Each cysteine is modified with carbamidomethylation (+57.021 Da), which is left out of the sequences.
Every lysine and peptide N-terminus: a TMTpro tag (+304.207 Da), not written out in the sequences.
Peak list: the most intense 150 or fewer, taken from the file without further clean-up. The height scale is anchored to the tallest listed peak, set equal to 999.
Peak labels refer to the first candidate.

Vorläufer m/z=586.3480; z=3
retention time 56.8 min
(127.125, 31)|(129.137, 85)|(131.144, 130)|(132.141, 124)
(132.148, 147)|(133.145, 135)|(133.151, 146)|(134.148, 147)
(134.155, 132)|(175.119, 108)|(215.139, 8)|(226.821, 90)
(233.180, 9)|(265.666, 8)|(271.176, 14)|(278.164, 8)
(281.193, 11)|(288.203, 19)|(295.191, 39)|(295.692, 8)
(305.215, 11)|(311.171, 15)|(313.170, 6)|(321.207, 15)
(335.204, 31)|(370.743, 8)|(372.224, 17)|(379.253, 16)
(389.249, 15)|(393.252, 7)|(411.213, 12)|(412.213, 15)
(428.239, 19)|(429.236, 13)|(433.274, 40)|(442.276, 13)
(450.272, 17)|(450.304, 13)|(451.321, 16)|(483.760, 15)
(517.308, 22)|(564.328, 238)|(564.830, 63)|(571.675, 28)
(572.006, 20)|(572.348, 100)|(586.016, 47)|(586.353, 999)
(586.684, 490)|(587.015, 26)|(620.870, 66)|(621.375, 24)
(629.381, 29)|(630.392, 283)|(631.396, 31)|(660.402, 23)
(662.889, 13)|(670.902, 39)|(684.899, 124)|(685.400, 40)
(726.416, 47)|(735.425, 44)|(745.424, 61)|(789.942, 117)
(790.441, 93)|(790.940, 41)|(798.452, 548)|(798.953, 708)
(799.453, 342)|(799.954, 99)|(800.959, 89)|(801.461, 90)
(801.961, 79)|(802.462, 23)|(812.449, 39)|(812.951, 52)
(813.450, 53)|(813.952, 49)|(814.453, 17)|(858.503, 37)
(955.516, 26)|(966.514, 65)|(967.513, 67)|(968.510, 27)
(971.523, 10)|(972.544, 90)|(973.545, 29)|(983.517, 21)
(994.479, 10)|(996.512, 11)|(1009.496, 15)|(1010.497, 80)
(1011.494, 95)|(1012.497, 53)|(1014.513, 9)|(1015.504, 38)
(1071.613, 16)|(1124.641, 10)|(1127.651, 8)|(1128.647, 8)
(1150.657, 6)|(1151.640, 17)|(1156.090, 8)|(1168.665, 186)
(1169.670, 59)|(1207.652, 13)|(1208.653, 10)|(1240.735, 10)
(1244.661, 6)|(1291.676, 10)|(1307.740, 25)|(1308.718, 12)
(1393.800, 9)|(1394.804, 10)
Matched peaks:
* 175.119 = y1
* 288.203 = y2
* 389.249 = y3
* 517.308 = y4
* 630.392 = y5
* 745.424 = y6
* 858.503 = y7
* 972.544 = y8
* 1071.613 = y9
* 1168.665 = y10
* 662.889 = y11²⁺
* 433.274 = b1
* 295.191 = b2²⁺
* 393.252 = b4²⁺
* 450.272 = b5²⁺
* 1127.651 = b7
* 564.328 = b7²⁺
* 1240.735 = b8
* 620.870 = b8²⁺
* 684.899 = b9²⁺
* 735.425 = b10²⁺
* 271.176 = y2-NH3
* 372.224 = y3-NH3
* 955.516 = y8-NH3
* 1150.657 = y10-H2O
* 1151.640 = y10-NH3
* 1307.740 = y11-NH3
* 572.348 = b2-NH3
* 335.204 = b3-NH3²⁺
* 726.416 = b10-H2O²⁺
* 586.353 = parent³⁺
* 215.139 = internal TI
* 311.171 = internal PVN
* 305.215 = cleaved tag
* 127.125 = reporter ion
* 129.137 = reporter ion
* 131.144 = reporter ion
* 132.141 = reporter ion
* 132.148 = reporter ion
* 133.145 = reporter ion
* 133.151 = reporter ion
* 134.148 = reporter ion
* 134.155 = reporter ion
* 295.692 = b2²⁺+i
* 564.830 = b7²⁺+i
* 586.684 = parent³⁺+i
* 587.015 = parent³⁺+2i
* 621.375 = b8²⁺+i
* 631.396 = y5+i
* 685.400 = b9²⁺+i
* 973.545 = y8+i
* 1128.647 = b7+i
* 1169.670 = y10+i
Proposed sequence: QRPVNLDLQTIR
Estimated probability: 99%
Modifications: only the fixed ones | Elemental formula: C70[13C]7H134N22[15N]2O22 | Monoisotopic mass: 1756.0280 Da | Mass error: -3.3 ppm | Measured neutral mass: 1756.022 Da

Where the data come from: Protease used: trypsin. The mass spectrometer used for acquisition was Orbitrap Fusion Lumos.